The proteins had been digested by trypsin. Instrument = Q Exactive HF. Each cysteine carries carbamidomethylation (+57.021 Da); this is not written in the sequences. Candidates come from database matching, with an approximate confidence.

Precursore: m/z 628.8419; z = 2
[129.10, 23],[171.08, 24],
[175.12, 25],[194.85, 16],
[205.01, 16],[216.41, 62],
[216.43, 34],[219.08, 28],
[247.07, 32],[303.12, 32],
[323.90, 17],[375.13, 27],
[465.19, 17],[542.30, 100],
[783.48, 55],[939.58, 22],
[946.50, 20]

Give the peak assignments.
| m/z | ion |
|---|---|
| 175.12 | y(1) |
| 219.08 | a(2) |
| 247.07 | b(2) |
| 375.13 | b(4) |
| 542.30 | y(5) |
| 783.48 | y(7) |
| 939.58 | y(9) |

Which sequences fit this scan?
DMAGVLKPQAAR
Estimated probability: 99%

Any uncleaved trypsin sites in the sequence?
Missed sites: 0.

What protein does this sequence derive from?
Pyruvate carboxylase (KXV57_001557, A0A8H4IDC9), residues 757 to 768.

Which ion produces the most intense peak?
Peak m/z 542.30 -> y(5): the last 5 residues (PQAAR), charge 1+.

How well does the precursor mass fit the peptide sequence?
From the calculated m/z, 628.8426, an error of -1.1 ppm follows.